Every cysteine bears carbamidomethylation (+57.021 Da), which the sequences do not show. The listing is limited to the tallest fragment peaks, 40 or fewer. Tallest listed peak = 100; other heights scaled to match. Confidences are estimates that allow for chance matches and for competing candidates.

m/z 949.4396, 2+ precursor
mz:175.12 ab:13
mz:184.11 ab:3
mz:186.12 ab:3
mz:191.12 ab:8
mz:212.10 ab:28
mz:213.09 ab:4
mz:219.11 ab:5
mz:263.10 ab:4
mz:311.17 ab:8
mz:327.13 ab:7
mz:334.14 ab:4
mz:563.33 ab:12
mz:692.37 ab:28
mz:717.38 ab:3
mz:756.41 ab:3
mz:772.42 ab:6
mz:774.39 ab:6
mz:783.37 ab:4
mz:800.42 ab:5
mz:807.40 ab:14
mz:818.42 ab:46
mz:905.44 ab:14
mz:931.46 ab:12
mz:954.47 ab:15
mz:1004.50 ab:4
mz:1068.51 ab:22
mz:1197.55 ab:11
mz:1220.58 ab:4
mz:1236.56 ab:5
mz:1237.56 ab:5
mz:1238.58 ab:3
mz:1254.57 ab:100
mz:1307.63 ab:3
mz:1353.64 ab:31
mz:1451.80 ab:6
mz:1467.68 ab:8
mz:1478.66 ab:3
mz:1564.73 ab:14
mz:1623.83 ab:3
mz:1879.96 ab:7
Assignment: AVCM[Oxidation]LSN[Deamidated]TTAISEAWAR
P(correct): 35%
Other contenders: n/a
Observed mass: 1896.865 Da
Fragment assignments:
mz:175.12 ab:13 y1
mz:184.11 ab:3 ?
mz:186.12 ab:3 ?
mz:191.12 ab:8 ?
mz:212.10 ab:28 ?
mz:213.09 ab:4 ?
mz:219.11 ab:5 ?
mz:263.10 ab:4 ?
mz:311.17 ab:8 ?
mz:327.13 ab:7 ?
mz:334.14 ab:4 ?
mz:563.33 ab:12 ?
mz:692.37 ab:28 ?
mz:717.38 ab:3 ?
mz:756.41 ab:3 ?
mz:772.42 ab:6 ?
mz:774.39 ab:6 ?
mz:783.37 ab:4 ?
mz:800.42 ab:5 ?
mz:807.40 ab:14 ?
mz:818.42 ab:46 ?
mz:905.44 ab:14 ?
mz:931.46 ab:12 ?
mz:954.47 ab:15 ?
mz:1004.50 ab:4 y9
mz:1068.51 ab:22 ?
mz:1197.55 ab:11 ?
mz:1220.58 ab:4 y11
mz:1236.56 ab:5 ?
mz:1237.56 ab:5 ?
mz:1238.58 ab:3 ?
mz:1254.57 ab:100 ?
mz:1307.63 ab:3 y12
mz:1353.64 ab:31 ?
mz:1451.80 ab:6 ?
mz:1467.68 ab:8 ?
mz:1478.66 ab:3 ?
mz:1564.73 ab:14 ?
mz:1623.83 ab:3 ?
mz:1879.96 ab:7 ?

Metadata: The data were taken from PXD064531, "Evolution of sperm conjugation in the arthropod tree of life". Conditions of this sample: organism: Cuerna striata; material: spermatostyles (pooled from several males); extract: SDS-PAGE gel slice, in-gel tryptic digest; fraction: gel slice 3. Protease used: trypsin. What were the spectra measured on? Orbitrap Fusion Lumos.